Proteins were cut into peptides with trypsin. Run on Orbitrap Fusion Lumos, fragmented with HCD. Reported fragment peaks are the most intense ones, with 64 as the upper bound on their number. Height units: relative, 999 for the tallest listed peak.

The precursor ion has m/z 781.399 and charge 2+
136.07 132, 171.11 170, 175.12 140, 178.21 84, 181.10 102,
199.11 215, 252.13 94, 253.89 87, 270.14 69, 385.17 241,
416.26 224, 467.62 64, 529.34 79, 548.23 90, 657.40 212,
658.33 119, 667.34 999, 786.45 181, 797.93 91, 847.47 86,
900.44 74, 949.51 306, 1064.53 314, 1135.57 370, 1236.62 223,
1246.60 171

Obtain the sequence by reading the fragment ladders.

The precursor at m/z 781.399 with charge 2+ has a neutral mass of 1560.783 Da.

Stepping through the y ions from the C-terminus, beginning from water plus a proton (19.018):
y1 175.12: +156.10 = R
y3 416.26: +241.14 = maybe L/I + Q; order not shown
y4 529.34: +113.08 = L/I
y5 657.40: +128.06 = Q
y6 786.45: +129.05 = E
y7 949.51: +163.06 = Y
y8 1064.53: +115.02 = D
y9 1135.57: +71.04 = A
y10 1236.62: +101.05 = T
What is left from the last y ion to MH+: 325.17 = an unread stretch

From these steps alone: [325.17]TADYEQL[241.14]R. Read L as L or I.

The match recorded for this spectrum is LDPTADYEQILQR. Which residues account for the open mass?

- LDP: calculated 325.164, observed 325.17
- LQ: calculated 241.143, observed 241.14
Calculated mass 1560.778 Da; observed 1560.783 Da.

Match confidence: 0.99
Ions assigned:
* 175.12 = y1
* 416.26 = y3
* 529.34 = y4
* 657.40 = y5
* 786.45 = y6
* 949.51 = y7
* 1064.53 = y8
* 1135.57 = y9
* 1236.62 = y10
* 667.34 = y11^2
* 658.33 = y11-18^2
* 171.11 = int. PT-28
* 181.10 = int. PT-18
* 199.11 = int. PT
* 252.13 = int. PTA-18
* 270.14 = int. PTA
* 385.17 = int. DPTA
* 548.23 = int. PTADY
* 136.07 = Imm-Y